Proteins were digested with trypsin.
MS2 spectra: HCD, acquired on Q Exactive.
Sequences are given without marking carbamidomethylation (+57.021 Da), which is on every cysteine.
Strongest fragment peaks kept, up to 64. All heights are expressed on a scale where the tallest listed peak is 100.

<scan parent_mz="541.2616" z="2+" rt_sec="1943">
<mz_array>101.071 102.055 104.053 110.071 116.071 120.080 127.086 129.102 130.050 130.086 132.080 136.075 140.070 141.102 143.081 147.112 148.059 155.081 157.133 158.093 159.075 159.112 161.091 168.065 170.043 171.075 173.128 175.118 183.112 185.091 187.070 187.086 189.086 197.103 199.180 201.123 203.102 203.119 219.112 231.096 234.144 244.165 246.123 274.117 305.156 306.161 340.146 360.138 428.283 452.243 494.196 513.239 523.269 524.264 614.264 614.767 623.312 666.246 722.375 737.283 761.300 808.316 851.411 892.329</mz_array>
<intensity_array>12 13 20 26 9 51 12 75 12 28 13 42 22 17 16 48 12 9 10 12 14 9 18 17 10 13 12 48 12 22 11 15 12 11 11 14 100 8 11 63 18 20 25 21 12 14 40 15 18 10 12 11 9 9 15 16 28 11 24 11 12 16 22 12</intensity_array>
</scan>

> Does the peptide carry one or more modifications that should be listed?
None to report.

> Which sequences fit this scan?
* TEEVGNFASK | almost certain, 99%

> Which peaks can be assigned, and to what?
a2 = 203.102 | y1-H2O = 129.102 | b2 = 231.096 | immonium F = 120.080 | y1 = 147.112 | y6 = 623.312 | y1-NH3 = 130.086 | y7 = 722.375 | y2 = 234.144 | b3 = 360.138 | immonium E = 102.055 | y4 = 452.243

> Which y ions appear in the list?
y1, y2, y4, y6 and y7.